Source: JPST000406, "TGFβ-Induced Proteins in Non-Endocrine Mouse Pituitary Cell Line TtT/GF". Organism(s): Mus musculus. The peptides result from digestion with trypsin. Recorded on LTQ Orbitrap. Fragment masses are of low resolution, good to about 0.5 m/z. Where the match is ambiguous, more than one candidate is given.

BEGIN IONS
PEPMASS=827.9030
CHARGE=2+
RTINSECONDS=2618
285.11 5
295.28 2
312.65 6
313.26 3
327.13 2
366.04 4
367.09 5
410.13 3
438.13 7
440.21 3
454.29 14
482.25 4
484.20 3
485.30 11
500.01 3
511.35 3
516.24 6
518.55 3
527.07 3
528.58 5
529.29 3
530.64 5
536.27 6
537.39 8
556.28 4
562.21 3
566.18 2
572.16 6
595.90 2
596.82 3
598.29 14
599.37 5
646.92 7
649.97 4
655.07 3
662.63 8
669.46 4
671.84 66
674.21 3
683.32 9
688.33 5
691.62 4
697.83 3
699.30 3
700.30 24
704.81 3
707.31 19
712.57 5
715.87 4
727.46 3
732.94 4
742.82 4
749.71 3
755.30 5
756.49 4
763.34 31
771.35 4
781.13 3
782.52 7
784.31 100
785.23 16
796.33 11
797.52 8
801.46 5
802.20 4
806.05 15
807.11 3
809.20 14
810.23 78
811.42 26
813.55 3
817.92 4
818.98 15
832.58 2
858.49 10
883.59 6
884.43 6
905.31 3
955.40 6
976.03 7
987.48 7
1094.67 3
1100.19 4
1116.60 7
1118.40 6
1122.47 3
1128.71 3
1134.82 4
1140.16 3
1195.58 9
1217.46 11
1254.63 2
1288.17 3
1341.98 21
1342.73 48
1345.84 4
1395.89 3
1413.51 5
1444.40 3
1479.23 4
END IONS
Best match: LGAAPEEESAYVAGER(+6)
Confidence in the match: 0.99
Elemental formula: C64[13C]6H109N19O27 | Backbone bonds with an ion: 10 of 15 | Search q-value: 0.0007 | Protein match: NSFL1 cofactor p47 (Nsfl1c, Q9CZ44) | Position in protein: 157-172 | Organism: Mus musculus | Neutral mass: 1653.791 Da
Fragment ions:
295.28	b4-H2O
313.26	b4
410.13	b5
485.30	y9-H2O++
511.35	a6
537.39	y5
671.84	y12++
683.32	y6-NH3
700.30	y6
707.31	y13++
818.98	precursor-H2O++
858.49	y8
884.43	b9
955.40	b10
987.48	y9
1116.60	y10
1118.40	b11
1217.46	b12
1342.73	y12